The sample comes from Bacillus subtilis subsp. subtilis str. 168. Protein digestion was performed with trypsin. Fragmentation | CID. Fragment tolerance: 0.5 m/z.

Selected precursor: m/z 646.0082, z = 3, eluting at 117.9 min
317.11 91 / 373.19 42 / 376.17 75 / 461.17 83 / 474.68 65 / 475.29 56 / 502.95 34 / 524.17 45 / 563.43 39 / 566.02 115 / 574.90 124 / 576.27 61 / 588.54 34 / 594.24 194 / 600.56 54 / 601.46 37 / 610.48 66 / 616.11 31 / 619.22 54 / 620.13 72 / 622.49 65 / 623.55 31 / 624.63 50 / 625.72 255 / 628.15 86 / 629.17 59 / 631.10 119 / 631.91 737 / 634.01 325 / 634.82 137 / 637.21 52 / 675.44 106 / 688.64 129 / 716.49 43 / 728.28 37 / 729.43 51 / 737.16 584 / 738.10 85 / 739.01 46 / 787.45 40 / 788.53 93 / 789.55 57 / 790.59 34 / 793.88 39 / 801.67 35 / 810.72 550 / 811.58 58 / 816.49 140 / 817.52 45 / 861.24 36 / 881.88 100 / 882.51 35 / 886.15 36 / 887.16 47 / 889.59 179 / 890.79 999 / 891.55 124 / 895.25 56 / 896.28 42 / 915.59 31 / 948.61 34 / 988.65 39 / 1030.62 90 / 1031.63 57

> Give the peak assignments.
mz,ion
890.79,y15^2+
737.16,y13^2+
810.72,y14^2+
594.24,y15^3+
889.59,y8
688.64,y12^2+
574.90,b9^2+
566.02,b9-H2O^2+
675.44,y6
788.53,y7
317.11,b2
576.27,y5
789.55,y7 isotope
988.65,y9
563.43,y10^2+
948.61,b7

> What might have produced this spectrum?
[Carbamyl]-IC[Carbamidomethyl]FPHLHVTIVDSLNK
Reliability: 85%

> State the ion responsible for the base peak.
Assignment for m/z 890.79: y15^2+, i.e. the last 15 residues (CFPHLHVTIVDSLNK), charge 2+.